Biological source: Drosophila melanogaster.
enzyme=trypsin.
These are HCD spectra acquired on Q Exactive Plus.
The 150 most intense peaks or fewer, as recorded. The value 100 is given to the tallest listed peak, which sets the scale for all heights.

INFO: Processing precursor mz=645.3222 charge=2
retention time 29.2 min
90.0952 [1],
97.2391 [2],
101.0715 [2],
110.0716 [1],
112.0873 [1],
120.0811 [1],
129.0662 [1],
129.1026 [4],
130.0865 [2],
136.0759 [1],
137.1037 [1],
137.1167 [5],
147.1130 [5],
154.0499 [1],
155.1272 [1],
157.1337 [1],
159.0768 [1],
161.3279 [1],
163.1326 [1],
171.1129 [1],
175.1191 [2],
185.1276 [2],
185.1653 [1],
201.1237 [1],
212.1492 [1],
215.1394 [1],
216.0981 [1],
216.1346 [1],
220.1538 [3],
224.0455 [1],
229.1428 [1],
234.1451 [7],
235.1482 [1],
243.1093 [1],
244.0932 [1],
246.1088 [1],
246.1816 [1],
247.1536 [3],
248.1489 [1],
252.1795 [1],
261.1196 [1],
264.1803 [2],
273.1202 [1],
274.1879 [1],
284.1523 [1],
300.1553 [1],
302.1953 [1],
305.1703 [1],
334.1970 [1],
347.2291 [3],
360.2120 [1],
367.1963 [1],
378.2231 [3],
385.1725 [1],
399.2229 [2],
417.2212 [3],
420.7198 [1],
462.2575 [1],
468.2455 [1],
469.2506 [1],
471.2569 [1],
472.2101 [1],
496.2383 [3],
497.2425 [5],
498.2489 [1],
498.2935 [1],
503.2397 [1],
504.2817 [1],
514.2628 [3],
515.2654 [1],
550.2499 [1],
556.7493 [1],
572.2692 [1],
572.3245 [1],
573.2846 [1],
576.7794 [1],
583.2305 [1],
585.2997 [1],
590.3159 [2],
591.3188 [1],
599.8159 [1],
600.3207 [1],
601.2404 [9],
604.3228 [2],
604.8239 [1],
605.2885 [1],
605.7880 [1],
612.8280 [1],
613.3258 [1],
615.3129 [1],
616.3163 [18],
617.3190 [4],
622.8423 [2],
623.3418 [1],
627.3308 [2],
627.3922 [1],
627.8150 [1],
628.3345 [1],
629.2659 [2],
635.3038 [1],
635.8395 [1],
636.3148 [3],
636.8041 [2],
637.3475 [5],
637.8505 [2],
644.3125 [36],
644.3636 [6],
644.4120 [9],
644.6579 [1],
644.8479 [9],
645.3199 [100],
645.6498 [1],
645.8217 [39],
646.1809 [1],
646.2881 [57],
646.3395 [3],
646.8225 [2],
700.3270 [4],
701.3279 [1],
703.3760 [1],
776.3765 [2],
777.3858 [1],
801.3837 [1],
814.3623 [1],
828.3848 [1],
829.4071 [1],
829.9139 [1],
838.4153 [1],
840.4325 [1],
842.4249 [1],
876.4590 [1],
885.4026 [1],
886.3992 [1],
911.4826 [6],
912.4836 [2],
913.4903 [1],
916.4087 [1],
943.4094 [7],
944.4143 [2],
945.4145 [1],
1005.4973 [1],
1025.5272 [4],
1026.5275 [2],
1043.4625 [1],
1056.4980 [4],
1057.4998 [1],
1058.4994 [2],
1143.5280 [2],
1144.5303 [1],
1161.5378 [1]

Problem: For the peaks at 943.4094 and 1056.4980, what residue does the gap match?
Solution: It works out to 113.0886, which fits leucine or isoleucine (L/I) (residue mass 113.0841).

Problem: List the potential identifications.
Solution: RLEDADQDLSK (99%)

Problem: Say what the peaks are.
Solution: 101.07 [immonium Q], 112.09 [immonium R-NH3], 129.10 [y1-H2O], 130.09 [y1-NH3], 147.11 [y1], 216.13 [y2-H2O], 234.15 [y2], 235.15 [y2 M+1], 252.18 [b2-H2O], 347.23 [y3], 462.26 [y4], 472.21 [b8 2+], 514.26 [b4], 515.27 [b4 M+1], 572.27 [b10 2+], 573.28 [y5-NH3], 585.30 [b5], 590.32 [y5], 591.32 [y5 M+1], 636.31 [precursor-H2O 2+], 636.80 [precursor-NH3 2+], 645.32 [precursor 2+], 645.82 [precursor 2+ M+1], 700.33 [b6], 701.33 [b6 M+1], 776.38 [y7], 777.39 [y7 M+1], 828.38 [b7], 943.41 [b8], 944.41 [b8 M+1], 945.41 [b8 M+2], 1056.50 [b9], 1057.50 [b9 M+1], 1058.50 [b9 M+2], 1143.53 [b10], 1144.53 [b10 M+1]

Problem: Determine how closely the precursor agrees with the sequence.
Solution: That is an error of +3.1 ppm, since the calculated m/z is 645.3202.

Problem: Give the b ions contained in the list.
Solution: b4, b5, b6, b7, b8, b9 and b10.